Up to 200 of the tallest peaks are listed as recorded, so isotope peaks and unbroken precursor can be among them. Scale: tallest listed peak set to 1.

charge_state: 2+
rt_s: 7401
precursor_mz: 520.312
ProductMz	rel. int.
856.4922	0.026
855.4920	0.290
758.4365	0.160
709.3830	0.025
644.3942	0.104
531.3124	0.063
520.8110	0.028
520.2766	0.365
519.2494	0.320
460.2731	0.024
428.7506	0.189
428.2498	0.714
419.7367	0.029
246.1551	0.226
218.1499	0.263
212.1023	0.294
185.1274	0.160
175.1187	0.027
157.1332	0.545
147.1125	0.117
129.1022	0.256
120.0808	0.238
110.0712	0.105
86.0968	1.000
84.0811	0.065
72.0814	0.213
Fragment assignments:
147.1125  y1
218.1499  y2
460.2731  y4
531.3124  y5
644.3942  y6
758.4365  y7
855.4920  y8
428.2498  y8(2+)
185.1274  b2
129.1022  y1-H2O
419.7367  y8-NH3(2+)
157.1332  a2
212.1023  internal-PN
84.0811  Imm-K-NH3
86.0968  Imm-L/I
428.7506  y8(2+) isotope
856.4922  y8 isotope
Top candidate: ALPNLAIEAK 0.99
PTMs: none
Chemical formula: C47H82N12O14
Calculated mass: 1038.6073 Da
Matched intensity: 74%
Bond coverage: 7 of 9
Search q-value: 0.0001
Source protein: Transcription-repair-coupling factor (mfd, Q88KZ1)
Location: 356-365
Order not fixed by the main ion series: A1-L2, I7-E8

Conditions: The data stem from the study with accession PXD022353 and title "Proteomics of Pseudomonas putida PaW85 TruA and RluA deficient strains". Sample: Pseudomonas putida KT2440. Conditions of this sample: strain: PaW85 (KT2440 isogenic); material: whole cells; genotype: wild type; medium: M9 glucose + casamino acids; time: mid-log phase. Peptides were produced with trypsin as the protease. Instrument of acquisition: LTQ Orbitrap XL.